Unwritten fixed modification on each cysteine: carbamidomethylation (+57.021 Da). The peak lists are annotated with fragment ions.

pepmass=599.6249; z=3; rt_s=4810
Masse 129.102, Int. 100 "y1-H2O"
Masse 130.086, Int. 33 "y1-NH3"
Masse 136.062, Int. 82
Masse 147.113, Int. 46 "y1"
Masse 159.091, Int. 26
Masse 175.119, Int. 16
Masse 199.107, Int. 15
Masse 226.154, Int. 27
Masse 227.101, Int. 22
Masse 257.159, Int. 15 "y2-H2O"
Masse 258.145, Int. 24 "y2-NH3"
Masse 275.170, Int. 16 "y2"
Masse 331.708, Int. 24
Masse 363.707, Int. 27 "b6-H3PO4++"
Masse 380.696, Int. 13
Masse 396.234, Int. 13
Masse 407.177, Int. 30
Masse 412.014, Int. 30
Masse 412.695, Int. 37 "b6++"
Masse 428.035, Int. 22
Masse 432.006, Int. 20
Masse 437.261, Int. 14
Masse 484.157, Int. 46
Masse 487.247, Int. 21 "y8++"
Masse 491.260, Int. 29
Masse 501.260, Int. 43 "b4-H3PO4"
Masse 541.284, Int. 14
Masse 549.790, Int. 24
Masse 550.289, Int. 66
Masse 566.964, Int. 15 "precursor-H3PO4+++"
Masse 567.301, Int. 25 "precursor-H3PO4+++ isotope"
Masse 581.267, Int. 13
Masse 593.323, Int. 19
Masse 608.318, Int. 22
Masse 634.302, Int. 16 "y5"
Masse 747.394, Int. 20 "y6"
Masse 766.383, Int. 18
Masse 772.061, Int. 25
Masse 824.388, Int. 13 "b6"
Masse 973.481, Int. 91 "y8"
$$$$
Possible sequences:
  KRM[+15.9949]S[+79.9663]PKPELTEEQK: 90%
PTMs: oxidation on M3 and phosphorylation on S4; Chemical formula: C72H126N21O28PS; Monoisotopic mass: 1795.8540 Da; Precursor mass error: -0.6 ppm; Explained intensity: 46%; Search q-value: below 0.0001; Order not shown by the fragments: K1-K6, P7-E8, T10-E12

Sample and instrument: Species listed for the study: Macaca mulatta and Rattus norvegicus. The sample: material: dorsolateral prefrontal cortex; time: 15.5 years of age; age group: young; extract: heat-stable fraction, TiO2 phosphopeptide enrichment. The proteins underwent trypsin digestion. The instrument in this experiment was Q Exactive.